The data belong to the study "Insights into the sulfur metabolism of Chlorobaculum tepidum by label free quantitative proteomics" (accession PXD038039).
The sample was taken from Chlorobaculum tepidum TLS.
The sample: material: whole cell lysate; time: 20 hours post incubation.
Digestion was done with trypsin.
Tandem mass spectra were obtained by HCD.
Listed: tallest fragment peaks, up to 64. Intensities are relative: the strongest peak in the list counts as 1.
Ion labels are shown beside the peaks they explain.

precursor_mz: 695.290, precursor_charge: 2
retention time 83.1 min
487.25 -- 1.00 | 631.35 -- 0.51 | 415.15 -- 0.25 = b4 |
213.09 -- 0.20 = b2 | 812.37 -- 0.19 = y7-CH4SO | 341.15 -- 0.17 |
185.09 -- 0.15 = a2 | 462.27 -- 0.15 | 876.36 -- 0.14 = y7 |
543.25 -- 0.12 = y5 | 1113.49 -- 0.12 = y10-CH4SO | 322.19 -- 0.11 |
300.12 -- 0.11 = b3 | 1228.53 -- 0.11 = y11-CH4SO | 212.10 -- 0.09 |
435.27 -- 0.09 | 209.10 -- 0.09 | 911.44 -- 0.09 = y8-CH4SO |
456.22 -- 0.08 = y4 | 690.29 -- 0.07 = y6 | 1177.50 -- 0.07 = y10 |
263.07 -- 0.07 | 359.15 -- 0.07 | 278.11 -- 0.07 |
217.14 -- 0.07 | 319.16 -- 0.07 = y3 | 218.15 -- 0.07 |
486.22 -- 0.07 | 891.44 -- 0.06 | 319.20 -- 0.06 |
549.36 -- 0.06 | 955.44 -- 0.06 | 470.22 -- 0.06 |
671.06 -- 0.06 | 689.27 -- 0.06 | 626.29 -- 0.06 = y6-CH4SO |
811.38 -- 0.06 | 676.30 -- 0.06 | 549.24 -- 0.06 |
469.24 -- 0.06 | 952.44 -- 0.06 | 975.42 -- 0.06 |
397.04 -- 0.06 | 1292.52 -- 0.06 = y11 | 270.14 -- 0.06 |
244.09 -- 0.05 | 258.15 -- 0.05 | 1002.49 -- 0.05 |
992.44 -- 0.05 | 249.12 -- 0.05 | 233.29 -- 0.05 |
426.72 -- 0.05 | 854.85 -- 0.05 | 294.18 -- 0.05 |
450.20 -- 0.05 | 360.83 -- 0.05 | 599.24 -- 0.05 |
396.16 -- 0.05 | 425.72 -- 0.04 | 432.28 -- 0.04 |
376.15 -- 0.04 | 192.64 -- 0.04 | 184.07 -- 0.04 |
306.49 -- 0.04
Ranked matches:
- PDSDVWM[Oxidation]SHGDK	almost certain
Matched intensity: 30%
Bond coverage: 9 of 11
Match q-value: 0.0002
Organism: Chlorobaculum tepidum
Measured neutral mass: 1388.565 Da
Termini: one end was not made by the enzyme
Order taken from the database: G10-K12